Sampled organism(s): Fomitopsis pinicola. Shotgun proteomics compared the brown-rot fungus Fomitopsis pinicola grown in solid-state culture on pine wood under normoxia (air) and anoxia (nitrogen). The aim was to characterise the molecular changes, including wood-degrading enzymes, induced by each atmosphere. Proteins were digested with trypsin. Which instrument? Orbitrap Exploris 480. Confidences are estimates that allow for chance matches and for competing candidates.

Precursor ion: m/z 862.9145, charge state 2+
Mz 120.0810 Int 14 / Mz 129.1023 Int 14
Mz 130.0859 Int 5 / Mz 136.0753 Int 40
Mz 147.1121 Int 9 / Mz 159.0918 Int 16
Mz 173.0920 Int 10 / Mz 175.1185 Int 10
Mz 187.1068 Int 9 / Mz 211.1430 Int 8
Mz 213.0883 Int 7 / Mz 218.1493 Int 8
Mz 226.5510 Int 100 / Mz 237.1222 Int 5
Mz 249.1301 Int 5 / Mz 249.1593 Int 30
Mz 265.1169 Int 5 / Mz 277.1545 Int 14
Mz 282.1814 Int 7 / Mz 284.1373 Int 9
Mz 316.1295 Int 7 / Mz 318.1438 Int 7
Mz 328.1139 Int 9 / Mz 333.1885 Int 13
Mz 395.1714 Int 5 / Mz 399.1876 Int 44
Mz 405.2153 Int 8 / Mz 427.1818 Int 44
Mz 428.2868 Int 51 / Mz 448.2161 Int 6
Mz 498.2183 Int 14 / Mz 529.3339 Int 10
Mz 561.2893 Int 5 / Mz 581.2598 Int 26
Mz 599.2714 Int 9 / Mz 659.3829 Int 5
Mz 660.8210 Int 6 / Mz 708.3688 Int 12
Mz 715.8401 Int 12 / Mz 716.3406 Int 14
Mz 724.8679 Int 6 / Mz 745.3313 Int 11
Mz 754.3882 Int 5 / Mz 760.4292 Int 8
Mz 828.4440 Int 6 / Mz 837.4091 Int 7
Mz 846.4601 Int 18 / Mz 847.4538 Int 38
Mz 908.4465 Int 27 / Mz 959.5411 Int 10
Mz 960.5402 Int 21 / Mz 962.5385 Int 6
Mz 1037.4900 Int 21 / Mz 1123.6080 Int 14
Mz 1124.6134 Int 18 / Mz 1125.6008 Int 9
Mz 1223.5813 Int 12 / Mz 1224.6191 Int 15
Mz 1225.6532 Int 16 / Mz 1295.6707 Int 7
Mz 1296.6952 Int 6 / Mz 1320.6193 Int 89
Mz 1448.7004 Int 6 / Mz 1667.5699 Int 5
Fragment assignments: y1 +R 175.12 | y3 +SA 333.19 | y4 +D 448.22 | y6 +FL 708.37 | y7 +E 837.41 | y8 +A 908.45 | y9 +E 1037.49 | y10 +W 1223.58 | y11 +P 1320.62 | y11 2+ 660.82 | y12 +Q 1448.70 | b2 +YL 277.15 | b3 +Q 405.22 | y12-H2O 2+ 715.84 | y12-NH3 2+ 716.34 | a2 249.16 | immonium F 120.08 | immonium Y 136.08 | immonium W 159.09
First choice: YLQPWEAEFLDSAR
How sure: almost certain
Molecular formula: C80H113N19O24
Monoisotopic mass: 1723.8206 Da
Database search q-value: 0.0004
Measured neutral mass: 1723.814 Da
Order taken from the database: Y1-L2, F9-L10, S12-A13